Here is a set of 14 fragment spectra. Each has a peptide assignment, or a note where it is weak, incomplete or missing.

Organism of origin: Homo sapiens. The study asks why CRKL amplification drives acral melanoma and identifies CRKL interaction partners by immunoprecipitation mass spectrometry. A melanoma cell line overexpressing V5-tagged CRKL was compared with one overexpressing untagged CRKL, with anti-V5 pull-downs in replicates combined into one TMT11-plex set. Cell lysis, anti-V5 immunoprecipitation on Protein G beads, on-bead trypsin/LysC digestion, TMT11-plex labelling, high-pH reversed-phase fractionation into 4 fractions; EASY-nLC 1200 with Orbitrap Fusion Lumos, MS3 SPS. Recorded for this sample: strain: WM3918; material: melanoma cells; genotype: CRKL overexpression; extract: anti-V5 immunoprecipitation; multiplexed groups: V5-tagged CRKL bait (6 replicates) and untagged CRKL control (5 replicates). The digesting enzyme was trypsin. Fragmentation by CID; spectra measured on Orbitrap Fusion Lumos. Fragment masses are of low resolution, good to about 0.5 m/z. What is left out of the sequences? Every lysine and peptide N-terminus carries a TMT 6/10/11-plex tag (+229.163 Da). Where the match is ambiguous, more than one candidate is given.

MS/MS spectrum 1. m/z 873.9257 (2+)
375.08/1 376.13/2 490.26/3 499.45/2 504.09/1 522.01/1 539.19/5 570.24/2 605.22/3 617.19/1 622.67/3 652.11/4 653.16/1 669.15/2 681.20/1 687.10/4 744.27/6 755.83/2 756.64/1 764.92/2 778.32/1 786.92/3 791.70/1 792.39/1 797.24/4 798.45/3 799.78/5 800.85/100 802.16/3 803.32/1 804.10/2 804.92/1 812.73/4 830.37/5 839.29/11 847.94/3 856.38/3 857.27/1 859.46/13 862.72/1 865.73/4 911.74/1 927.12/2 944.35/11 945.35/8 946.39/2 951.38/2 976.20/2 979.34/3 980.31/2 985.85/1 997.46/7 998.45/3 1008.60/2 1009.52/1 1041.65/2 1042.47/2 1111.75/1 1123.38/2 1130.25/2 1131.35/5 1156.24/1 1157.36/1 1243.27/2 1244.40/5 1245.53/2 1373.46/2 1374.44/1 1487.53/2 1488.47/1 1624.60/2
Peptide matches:
1) EYFGAFGEIENIE | 0.80
2) something else | 0.20
Peak labels: b(5)+ 797.24, b(6)+ 944.35, b(6)+ 13C 945.35

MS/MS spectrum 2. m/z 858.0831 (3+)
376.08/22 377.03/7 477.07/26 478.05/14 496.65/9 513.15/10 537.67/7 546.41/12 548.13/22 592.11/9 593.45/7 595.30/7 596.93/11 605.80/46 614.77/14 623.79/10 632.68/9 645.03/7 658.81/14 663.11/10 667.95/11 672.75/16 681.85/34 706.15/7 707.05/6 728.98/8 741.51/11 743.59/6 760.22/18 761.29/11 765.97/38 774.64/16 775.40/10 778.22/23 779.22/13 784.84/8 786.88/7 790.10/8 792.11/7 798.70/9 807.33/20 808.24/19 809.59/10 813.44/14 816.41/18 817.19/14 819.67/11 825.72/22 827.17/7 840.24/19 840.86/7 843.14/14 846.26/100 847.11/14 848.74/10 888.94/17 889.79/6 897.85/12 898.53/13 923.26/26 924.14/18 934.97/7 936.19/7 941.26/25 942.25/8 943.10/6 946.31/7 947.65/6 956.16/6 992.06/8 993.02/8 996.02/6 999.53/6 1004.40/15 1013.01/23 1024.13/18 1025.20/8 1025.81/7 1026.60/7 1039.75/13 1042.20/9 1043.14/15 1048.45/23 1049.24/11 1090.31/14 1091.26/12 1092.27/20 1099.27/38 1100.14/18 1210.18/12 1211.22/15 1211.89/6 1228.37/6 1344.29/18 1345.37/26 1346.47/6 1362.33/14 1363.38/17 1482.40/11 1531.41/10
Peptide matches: no reliable match

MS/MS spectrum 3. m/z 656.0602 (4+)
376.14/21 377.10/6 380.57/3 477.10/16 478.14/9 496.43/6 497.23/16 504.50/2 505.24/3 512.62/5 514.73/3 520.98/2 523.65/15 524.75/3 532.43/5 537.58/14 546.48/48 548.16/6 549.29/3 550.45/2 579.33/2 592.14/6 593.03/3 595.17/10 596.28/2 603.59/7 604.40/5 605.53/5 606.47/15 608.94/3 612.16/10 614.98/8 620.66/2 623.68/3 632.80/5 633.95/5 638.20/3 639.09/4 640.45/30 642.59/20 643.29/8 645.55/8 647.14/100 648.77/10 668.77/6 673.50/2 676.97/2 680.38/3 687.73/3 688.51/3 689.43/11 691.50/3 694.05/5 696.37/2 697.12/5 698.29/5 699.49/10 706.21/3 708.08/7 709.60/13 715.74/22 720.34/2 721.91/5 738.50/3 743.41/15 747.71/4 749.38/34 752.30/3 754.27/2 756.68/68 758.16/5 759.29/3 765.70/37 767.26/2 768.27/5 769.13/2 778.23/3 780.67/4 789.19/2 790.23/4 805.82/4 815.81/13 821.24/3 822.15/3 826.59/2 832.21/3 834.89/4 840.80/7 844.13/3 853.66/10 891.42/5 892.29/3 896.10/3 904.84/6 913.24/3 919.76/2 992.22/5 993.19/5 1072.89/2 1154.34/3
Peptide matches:
1) QYANDN[Deamidated]GVDGEWTYDDATK | 0.80
2) QYANDNGVDGEWTYDDATK with an M+1 precursor | 0.05
3) something else | 0.15
Peak labels, taking the likeliest candidate: y(1)+ 376.14, y(2)+ 477.10, y(11)++ 765.70, b(7)++ 497.23, b(4)-NH3+ 689.43, b(9)-H2O++ 595.17, y(1)+ 13C 377.10

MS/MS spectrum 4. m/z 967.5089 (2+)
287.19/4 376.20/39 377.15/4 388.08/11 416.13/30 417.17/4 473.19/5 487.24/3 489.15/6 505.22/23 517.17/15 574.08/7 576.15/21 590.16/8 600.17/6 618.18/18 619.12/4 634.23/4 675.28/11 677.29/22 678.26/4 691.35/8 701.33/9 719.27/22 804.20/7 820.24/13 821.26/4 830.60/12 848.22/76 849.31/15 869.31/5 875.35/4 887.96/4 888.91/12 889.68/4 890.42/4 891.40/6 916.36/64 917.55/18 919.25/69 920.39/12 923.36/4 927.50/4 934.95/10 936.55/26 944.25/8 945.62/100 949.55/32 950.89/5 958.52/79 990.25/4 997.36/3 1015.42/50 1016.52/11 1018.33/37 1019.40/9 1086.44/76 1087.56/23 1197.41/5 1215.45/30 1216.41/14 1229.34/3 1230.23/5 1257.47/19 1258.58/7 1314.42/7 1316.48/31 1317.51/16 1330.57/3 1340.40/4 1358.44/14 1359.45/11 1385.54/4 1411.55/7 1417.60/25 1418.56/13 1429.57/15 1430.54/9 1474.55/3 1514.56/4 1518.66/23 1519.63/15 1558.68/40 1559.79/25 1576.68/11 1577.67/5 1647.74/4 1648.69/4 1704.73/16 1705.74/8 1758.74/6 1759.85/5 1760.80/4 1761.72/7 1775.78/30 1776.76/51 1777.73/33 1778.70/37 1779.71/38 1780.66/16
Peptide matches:
1) GETTTEAVD[Dehydrated]AATAEK | 0.85
2) something else | 0.15
Peak labels: y(1)+ 376.20, y(2)+ 505.22, y(3)+ 576.15, y(4)+ 677.29, y(7)+ 916.36, y(8)+ 1015.42, y(9)+ 1086.44, y(10)+ 1215.45, y(11)+ 1316.48, y(12)+ 1417.60, y(13)+ 1518.66, y(14)+ 1647.74, b(1)+ 287.19, b(2)+ 416.13, b(3)+ 517.17, b(4)+ 618.18, b(5)+ 719.27, b(6)+ 848.22, b(7)+ 919.25, b(8)+ 1018.33, b(11)+ 1257.47, b(12)+ 1358.44, b(13)+ 1429.57, b(14)+ 1558.68, y(2)-H2O+ 487.24, y(8)-H2O+ 997.36, y(10)-H2O+ 1197.41, b(4)-H2O+ 600.17, b(5)-H2O+ 701.33, b(13)-H2O+ 1411.55, a(2)+ 388.08, a(3)+ 489.15, a(4)+ 590.16, a(5)+ 691.35, a(6)+ 820.24, a(7)+ 891.40, a(12)+ 1330.57, parent-H2O++ 958.52, y(1)+ 13C 377.15, b(2)+ 13C 417.17, b(4)+ 13C 619.12, y(4)+ 13C 678.26, b(6)+ 13C 849.31, y(7)+ 13C 917.55, b(7)+ 13C 920.39, y(8)+ 13C 1016.52, b(8)+ 13C 1019.40, y(9)+ 13C 1087.56, y(10)+ 13C 1216.41, b(11)+ 13C 1258.58, y(11)+ 13C 1317.51, b(12)+ 13C 1359.45, y(12)+ 13C 1418.56, b(13)+ 13C 1430.54, y(13)+ 13C 1519.63, b(14)+ 13C 1559.79, y(14)+ 13C 1648.69

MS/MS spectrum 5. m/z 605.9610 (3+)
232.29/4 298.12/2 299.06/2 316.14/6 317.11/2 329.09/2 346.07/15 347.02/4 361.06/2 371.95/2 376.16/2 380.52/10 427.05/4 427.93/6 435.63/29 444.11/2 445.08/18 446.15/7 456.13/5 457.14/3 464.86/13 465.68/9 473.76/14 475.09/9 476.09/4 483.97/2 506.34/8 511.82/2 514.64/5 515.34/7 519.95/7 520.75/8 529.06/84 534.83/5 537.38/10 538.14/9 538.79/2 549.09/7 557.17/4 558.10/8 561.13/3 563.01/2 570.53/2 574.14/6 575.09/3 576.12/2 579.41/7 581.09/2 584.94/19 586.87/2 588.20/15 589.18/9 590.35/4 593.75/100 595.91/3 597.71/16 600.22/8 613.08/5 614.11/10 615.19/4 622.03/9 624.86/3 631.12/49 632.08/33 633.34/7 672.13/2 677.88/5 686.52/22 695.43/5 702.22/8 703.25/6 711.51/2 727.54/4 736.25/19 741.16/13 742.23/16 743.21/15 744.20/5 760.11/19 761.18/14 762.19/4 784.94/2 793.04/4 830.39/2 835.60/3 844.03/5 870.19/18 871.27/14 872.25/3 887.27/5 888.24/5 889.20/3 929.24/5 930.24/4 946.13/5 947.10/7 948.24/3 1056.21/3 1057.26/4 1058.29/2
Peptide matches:
1) MNIN[Ammonia-loss]GQWEGEVNGR | 0.40
2) MNINGQ[Ammonia-loss]WEGEVNGR | 0.25
3) something else | 0.35
Peak labels, taking the likeliest candidate: y(3)+ 346.07, y(4)+ 445.08, y(5)+ 574.14, y(6)+ 631.12, y(7)+ 760.11, y(7)++ 380.52, y(8)++ 473.76, b(1)+ 361.06, b(2)+ 475.09, b(3)+ 588.20, b(5)+ 742.23, b(6)+ 870.19, b(6)++ 435.63, b(8)++ 593.75, b(9)++ 622.03, b(10)++ 686.52, b(11)++ 736.25, y(4)-H2O+ 427.05, y(6)-NH3+ 614.11, y(4)+ 13C 446.15, b(2)+ 13C 476.09, y(6)-NH3+ 13C 615.19

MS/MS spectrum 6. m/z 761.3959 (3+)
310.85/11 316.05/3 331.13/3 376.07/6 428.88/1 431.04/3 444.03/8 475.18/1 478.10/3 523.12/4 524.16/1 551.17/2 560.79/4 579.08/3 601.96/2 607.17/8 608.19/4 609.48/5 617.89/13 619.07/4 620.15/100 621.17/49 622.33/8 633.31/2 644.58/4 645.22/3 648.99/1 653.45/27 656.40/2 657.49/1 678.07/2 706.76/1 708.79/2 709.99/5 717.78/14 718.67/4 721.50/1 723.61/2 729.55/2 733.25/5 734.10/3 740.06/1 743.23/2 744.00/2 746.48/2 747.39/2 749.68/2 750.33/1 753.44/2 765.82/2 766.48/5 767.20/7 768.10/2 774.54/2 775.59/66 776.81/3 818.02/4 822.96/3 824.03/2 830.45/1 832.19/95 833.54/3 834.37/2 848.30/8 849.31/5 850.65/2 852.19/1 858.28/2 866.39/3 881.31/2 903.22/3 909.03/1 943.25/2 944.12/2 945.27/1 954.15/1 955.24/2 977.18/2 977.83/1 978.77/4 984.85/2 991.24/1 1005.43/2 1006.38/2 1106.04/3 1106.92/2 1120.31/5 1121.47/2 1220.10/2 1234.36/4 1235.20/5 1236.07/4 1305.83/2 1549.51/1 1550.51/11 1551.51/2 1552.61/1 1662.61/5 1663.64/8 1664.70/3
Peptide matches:
1) TLYD[Dehydrated]FPGNDAEDLPFK | 0.75
2) TLYDFPGND[Dehydrated]AEDLPFK | 0.10
3) something else | 0.15
Peak labels, taking the likeliest candidate: y(1)+ 376.07, y(2)+ 523.12, y(3)+ 620.15, y(3)++ 310.85, y(4)+ 733.25, y(5)+ 848.30, b(1)+ 331.13, b(2)+ 444.03, b(3)+ 607.17, b(7)+ 1005.43, b(9)+ 1234.36, b(9)++ 617.89, b(10)++ 653.45, b(11)++ 717.78, b(12)+ 1549.51, b(12)++ 775.59, b(13)+ 1662.61, b(13)++ 832.19, b(11)-H2O++ 708.79, a(3)+ 579.08, y(2)+ 13C 524.16, b(3)+ 13C 608.19, y(3)+ 13C 621.17, y(5)+ 13C 849.31, b(7)+ 13C 1006.38

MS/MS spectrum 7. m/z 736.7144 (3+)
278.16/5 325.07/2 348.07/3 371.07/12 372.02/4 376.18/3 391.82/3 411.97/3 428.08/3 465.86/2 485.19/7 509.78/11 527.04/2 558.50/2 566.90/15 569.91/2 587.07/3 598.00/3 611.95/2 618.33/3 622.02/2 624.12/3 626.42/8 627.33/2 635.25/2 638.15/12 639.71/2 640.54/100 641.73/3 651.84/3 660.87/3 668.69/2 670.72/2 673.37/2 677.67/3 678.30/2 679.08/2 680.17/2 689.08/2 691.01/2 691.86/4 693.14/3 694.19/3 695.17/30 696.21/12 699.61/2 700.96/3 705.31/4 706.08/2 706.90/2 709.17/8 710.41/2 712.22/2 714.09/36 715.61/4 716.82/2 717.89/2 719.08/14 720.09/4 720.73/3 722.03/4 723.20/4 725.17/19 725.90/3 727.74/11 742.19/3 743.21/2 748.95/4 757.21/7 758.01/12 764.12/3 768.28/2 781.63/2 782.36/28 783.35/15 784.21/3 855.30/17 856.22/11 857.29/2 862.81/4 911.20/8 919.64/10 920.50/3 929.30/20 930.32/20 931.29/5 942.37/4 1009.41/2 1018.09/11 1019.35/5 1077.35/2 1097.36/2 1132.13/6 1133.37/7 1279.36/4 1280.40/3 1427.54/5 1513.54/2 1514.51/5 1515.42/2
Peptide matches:
1) ATE[Dehydrated]NDIYNFFSPLNPVR | 0.45
2) AT[Dehydrated]ENDIYNFFSPLNPVR | 0.30
3) ATEND[Dehydrated]IYNFFSPLNPVR | 0.10
4) something else | 0.15
Peak labels, taking the likeliest candidate: y(3)+ 371.07, y(6)+ 695.17, y(7)+ 782.36, y(8)+ 929.30, b(5)+ 742.19, b(6)+ 855.30, b(7)++ 509.78, b(8)++ 566.90, b(9)+ 1279.36, b(9)++ 640.54, b(10)++ 714.09, b(11)+ 1513.54, b(11)++ 757.21, b(14)++ 919.64, b(5)-NH3+ or y(12)-NH3++ 725.17, y(3)+ 13C 372.02, y(6)+ 13C 696.21, y(7)+ 13C 783.35, b(6)+ 13C 856.22, b(9)+ 13C 1280.40

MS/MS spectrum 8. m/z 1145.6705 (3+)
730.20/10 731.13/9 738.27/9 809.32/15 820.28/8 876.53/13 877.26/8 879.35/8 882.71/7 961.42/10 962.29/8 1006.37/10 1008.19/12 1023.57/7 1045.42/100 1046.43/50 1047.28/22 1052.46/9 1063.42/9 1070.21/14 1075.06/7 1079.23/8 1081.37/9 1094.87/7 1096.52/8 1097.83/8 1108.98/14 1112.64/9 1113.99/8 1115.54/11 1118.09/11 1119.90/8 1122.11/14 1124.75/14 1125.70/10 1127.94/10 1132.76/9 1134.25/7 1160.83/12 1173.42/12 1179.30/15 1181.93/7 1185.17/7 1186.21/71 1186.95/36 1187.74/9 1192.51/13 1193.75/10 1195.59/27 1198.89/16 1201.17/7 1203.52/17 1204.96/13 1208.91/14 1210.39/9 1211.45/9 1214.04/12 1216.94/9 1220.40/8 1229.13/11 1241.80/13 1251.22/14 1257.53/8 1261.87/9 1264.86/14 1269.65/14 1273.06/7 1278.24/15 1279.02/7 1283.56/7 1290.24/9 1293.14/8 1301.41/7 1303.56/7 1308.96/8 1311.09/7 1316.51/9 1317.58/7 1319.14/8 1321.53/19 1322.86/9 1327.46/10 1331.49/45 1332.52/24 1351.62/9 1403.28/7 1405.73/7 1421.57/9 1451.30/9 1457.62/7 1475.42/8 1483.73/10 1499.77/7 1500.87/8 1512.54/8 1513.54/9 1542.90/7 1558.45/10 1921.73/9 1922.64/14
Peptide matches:
1) APAVAVAPTPVQPPIIVAPVATVPAM[Oxidation]PQEK with an M+1 precursor | 0.60
2) something else | 0.40
Peak labels: y(4)+ 730.20, y(5)+ 877.26, y(7)+ 1045.42, y(10)+ 1316.51, y(12)+ 1512.54, y(18)++ 1052.46, y(21)++ 1214.04, y(22)++ 1264.86, y(27)++ 1483.73, b(6)+ 738.27, b(7)+ 809.32, b(11)+ 1203.52, b(12)+ 1331.49, b(16)++ 876.53, b(18)++ 961.42, b(21)++ 1094.87, b(23)-H2O++ 1186.21, y(7)+ 13C 1046.43, y(10)+ 13C 1317.58, b(12)+ 13C 1332.52, y(12)+ 13C 1513.54

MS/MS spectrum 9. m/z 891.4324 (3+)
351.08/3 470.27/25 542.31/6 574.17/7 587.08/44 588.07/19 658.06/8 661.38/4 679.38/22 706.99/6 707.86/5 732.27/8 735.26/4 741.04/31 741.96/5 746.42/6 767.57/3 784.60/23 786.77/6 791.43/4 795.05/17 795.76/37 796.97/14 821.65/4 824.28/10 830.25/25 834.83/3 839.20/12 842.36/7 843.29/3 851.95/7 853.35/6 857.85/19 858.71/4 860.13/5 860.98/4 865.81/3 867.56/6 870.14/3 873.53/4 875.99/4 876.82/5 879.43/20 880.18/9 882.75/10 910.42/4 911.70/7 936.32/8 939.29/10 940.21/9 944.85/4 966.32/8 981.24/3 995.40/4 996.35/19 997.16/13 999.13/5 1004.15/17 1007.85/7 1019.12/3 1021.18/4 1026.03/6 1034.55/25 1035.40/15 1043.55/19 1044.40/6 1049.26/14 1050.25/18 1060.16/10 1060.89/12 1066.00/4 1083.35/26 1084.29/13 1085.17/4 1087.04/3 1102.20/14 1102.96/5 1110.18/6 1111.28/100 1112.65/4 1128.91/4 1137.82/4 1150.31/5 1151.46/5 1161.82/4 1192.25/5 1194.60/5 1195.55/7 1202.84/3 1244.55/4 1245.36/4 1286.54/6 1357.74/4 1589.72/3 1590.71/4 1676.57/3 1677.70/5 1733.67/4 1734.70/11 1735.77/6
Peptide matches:
1) NVMSAFGLTD[Dehydrated]DQVSGPPSAPAEDR | 0.40
2) NVMSAFGLTDD[Dehydrated]QVSGPPSAPAEDR | 0.40
3) NVMSAFGLT[Dehydrated]DDQVSGPPSAPAEDR | 0.10
Peak labels, taking the likeliest candidate: y(5)+ 587.08, y(6)+ 658.06, y(8)+ 842.36, y(9)+ 939.29, y(9)++ 470.27, y(10)+ 996.35, y(11)+ 1083.35, y(21)++ 1050.25, b(3)+ 574.17, b(4)+ 661.38, b(5)+ 732.27, b(6)+ 879.43, b(7)+ 936.32, b(8)+ 1049.26, b(13)+ 1589.72, b(13)++ 795.76, b(14)+ 1676.57, b(14)++ 839.20, b(15)+ 1733.67, b(18)++ 1007.85, b(19)++ 1043.55, y(8)-H2O+ 824.28, b(19)-H2O++ 1034.55, b(14)-H2O++ or b(14)-NH3++ 830.25, y(5)+ 13C 588.07, y(8)+ 13C 843.29, y(10)+ 13C 997.16, y(11)+ 13C 1084.29

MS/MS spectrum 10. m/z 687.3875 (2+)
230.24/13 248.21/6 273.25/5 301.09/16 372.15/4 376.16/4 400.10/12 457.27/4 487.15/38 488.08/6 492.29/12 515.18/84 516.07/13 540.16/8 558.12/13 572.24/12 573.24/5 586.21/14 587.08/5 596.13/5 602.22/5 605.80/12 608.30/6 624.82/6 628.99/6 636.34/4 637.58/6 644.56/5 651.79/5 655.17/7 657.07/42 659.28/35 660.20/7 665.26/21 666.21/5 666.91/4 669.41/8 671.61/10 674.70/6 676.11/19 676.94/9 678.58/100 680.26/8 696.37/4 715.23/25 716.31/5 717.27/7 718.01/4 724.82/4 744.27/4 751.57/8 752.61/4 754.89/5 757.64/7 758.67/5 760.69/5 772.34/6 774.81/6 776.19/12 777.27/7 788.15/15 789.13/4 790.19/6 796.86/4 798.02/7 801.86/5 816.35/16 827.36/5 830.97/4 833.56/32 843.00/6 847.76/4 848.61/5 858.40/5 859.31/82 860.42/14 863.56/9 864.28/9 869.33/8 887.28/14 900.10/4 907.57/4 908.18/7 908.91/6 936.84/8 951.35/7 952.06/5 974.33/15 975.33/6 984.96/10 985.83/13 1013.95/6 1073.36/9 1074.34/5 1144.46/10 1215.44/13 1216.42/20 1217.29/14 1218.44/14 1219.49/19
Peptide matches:
1) AVDAETAE[Dehydrated]K | 0.90
Peak labels: y(1)+ 376.16, y(3)+ 558.12, y(4)+ 659.28, y(5)+ 788.15, y(6)+ 859.31, y(7)+ 974.33, y(8)+ 1073.36, b(1)+ 301.09, b(2)+ 400.10, b(3)+ 515.18, b(4)+ 586.21, b(5)+ 715.23, b(6)+ 816.35, b(7)+ 887.28, y(3)-H2O+ 540.16, b(7)-H2O+ 869.33, a(2)+ 372.15, y(2)+ or a(3)+ 487.15, parent-H2O++ 678.58, b(3)+ 13C 516.07, b(4)+ 13C 587.08, y(4)+ 13C 660.20, b(5)+ 13C 716.31, y(5)+ 13C 789.13, y(6)+ 13C 860.42, y(7)+ 13C 975.33, y(8)+ 13C 1074.34

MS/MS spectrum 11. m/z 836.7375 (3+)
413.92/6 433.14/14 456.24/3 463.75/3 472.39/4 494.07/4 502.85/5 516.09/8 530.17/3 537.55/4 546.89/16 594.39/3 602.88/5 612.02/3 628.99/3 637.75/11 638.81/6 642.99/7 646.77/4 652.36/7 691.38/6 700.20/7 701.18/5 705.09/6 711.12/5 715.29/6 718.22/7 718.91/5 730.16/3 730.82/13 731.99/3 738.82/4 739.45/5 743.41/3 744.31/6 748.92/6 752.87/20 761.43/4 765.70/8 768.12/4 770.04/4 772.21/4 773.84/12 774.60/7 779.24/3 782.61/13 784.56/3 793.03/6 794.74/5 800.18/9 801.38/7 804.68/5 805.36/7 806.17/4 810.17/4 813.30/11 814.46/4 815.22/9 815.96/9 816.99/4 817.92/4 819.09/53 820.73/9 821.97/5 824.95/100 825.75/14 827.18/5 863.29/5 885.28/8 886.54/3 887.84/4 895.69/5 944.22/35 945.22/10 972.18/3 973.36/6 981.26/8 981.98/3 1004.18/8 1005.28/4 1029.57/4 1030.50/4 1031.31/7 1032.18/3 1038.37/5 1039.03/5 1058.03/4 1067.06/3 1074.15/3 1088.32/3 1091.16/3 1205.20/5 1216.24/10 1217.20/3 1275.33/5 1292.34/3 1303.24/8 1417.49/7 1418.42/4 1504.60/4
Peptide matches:
1) GPSGTDTVSGQSNSGNN[Deamidated]GNNGK | 0.60
2) GPSGTDTVSGQSNSGN[Deamidated]NGNNGK | 0.25
Peak labels, taking the likeliest candidate: y(2)+ 433.14, y(3)+ 546.89, y(5)+ 718.22, y(8)+ 1004.18, y(9)+ 1091.16, y(10)+ 1205.20, y(11)+ 1292.34, y(14)++ 782.61, b(5)+ 628.99, b(8)+ 944.22, b(9)+ 1031.31, b(10)+ 1088.32, b(11)+ 1216.24, b(12)+ 1303.24, b(13)+ 1417.49, b(14)++ 752.87, y(6)-H2O+ 815.22, y(11)-H2O++ 637.75, y(14)-H2O++ 773.84, b(8)+ 13C 945.22, y(8)+ 13C 1005.28, b(9)+ 13C 1032.18, b(11)+ 13C 1217.20, b(13)+ 13C 1418.42

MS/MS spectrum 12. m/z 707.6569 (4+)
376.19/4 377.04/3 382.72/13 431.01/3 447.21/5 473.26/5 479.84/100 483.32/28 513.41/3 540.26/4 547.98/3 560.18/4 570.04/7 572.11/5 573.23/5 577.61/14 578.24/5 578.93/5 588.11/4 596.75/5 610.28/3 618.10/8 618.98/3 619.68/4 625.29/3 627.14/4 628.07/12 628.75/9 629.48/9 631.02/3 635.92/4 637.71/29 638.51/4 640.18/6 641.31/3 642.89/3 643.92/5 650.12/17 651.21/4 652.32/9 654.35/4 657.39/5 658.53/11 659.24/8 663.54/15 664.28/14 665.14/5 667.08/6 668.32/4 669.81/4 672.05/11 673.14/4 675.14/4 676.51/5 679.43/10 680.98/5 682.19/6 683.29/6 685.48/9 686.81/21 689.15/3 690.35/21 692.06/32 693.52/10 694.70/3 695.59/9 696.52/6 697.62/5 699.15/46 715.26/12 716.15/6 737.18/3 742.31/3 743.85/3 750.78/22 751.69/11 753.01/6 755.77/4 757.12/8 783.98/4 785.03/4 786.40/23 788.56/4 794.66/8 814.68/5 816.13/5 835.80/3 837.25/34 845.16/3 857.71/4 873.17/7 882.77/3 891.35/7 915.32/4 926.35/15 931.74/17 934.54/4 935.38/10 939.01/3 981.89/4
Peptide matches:
1) TLSSPSLQTDGIAATPVPPPPPPK with an M+1 precursor | 0.99
Peak labels: y(1)+ 376.19, y(2)+ 473.26, y(5)++ 382.72, y(7)++ 479.84, y(12)++ 699.15, b(13)++ 750.78, b(14)++ 786.40, b(15)++ 837.25, b(17)++ 935.38, b(5)+ or b(12)++ 715.26

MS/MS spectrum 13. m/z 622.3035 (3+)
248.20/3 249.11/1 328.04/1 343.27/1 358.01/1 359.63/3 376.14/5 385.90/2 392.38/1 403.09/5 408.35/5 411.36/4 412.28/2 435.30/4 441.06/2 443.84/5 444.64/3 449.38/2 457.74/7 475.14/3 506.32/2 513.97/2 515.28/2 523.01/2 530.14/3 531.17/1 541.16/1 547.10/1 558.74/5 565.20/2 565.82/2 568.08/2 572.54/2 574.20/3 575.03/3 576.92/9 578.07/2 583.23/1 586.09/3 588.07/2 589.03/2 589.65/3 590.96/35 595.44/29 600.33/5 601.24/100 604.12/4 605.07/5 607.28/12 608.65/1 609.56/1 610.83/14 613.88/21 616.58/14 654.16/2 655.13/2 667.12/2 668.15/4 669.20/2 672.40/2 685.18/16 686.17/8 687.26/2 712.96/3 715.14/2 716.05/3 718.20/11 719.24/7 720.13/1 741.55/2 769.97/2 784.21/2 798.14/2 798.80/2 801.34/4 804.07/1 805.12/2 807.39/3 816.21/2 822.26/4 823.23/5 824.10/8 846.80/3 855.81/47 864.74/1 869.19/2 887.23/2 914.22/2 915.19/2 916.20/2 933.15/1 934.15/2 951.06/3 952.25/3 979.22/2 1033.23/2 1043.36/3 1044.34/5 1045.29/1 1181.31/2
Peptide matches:
1) GVAM[Oxidation]NPVEHPFGGGNH | 0.99
Peak labels: y(6)+ 588.07, y(7)+ 685.18, y(8)+ 822.26, y(11)++ 574.20, b(4)+ 604.12, b(5)+ 718.20, b(8)+ 1043.36, b(9)++ 590.96, b(11)++ 712.96, b(13)++ 769.97, b(15)++ 855.81, y(7)-NH3+ 668.15, parent-H2O+++ 616.58, y(7)-NH3+ 13C 669.20, y(7)+ 13C 686.17, b(5)+ 13C 719.24

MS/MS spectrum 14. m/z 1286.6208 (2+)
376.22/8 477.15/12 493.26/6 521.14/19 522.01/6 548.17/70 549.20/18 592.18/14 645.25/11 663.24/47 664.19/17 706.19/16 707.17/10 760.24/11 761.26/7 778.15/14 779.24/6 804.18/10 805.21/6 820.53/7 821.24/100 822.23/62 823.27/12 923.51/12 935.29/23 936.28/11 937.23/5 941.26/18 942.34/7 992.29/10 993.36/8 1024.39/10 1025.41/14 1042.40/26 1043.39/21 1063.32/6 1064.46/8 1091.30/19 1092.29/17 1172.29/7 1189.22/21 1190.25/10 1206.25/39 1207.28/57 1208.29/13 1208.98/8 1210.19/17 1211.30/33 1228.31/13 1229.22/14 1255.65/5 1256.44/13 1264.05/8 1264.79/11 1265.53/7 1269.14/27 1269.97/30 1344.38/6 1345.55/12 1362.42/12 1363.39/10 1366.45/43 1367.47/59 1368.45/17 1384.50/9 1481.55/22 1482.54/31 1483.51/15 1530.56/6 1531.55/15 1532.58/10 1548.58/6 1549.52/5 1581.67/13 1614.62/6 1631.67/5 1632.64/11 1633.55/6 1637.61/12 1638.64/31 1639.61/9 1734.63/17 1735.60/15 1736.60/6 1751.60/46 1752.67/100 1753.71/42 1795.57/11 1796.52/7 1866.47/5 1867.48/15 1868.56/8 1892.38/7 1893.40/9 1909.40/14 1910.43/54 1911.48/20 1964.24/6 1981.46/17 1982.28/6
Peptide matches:
1) QYANDNGVDGVWT[Dehydrated]YDDATK | 0.65
2) QYANDNGVDGVWTYD[Dehydrated]DATK | 0.10
3) something else | 0.25
Peak labels, taking the likeliest candidate: y(1)+ 376.22, y(2)+ 477.15, y(3)+ 548.17, y(4)+ 663.24, y(5)+ 778.15, y(6)+ 941.26, y(7)+ 1024.39, y(10)+ 1366.45, y(11)+ 1481.55, y(13)+ 1637.61, y(14)+ 1751.60, b(2)+ 521.14, b(3)+ 592.18, b(4)+ 706.19, b(5)+ 821.24, b(6)+ 935.29, b(7)+ 992.29, b(8)+ 1091.30, b(11)+ 1362.42, b(12)+ 1548.58, b(13)+ 1631.67, y(4)-H2O+ 645.25, y(5)-H2O+ 760.24, y(14)-NH3+ 1734.63, b(5)-NH3+ 804.18, b(11)-H2O+ 1344.38, b(11)-NH3+ 1345.55, b(12)-H2O+ 1530.56, b(12)-NH3+ 1531.55, b(13)-NH3+ 1614.62, a(2)+ 493.26, a(8)+ 1063.32, b(2)+ 13C 522.01, y(3)+ 13C 549.20, y(4)+ 13C 664.19, y(5)+ 13C 779.24, b(5)-NH3+ 13C 805.21, b(5)+ 13C 822.23, b(6)+ 13C 936.28, y(6)+ 13C 942.34, b(11)+ 13C 1363.39, b(12)-NH3+ 13C 1532.58, b(12)+ 13C 1549.52, y(14)-NH3+ 13C 1735.60